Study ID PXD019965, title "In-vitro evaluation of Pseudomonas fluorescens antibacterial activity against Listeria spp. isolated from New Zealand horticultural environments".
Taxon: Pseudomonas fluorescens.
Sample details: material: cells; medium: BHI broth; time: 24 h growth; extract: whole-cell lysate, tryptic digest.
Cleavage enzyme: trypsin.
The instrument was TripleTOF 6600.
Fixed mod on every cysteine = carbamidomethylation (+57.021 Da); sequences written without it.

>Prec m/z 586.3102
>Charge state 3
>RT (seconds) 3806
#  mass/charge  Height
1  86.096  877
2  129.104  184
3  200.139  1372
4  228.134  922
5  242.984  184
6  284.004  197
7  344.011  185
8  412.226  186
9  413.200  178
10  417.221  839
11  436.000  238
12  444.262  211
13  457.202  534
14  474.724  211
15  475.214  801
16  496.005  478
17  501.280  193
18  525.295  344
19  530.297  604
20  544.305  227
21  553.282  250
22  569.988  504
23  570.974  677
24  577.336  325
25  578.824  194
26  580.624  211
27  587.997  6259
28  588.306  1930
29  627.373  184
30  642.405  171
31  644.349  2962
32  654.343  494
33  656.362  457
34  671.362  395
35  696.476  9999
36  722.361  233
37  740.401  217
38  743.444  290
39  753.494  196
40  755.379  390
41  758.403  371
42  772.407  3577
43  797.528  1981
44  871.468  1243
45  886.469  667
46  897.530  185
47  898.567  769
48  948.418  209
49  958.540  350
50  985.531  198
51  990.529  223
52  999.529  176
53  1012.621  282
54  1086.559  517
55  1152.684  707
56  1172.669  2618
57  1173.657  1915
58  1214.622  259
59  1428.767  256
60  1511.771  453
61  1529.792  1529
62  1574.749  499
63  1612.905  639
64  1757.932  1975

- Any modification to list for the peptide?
  The answer is no.

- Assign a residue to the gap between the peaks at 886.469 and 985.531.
  They sit 99.062 apart, and that matches valine (V) (residue mass 99.068).

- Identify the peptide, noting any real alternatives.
  NITTLQSQVQNLNQR
Confidence in the match: high, 90%

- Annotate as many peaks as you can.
  86.096: immonium L/I; 200.139: a2; 228.134: b2; 412.226: b4-18; 413.200: b4-17; 417.221: y3; 525.295: b5-18; 530.297: y4; 644.349: y5; 654.343: b6-17; 671.362: b6; 740.401: b7-18; 755.379: y6-17; 758.403: b7; 772.407: y6; 871.468: y7; 886.469: b8; 985.531: b9; 999.529: y8; 1086.559: y9; 1214.622: y10; 1428.767: y12; 1511.771: y13-18; 1529.792: y13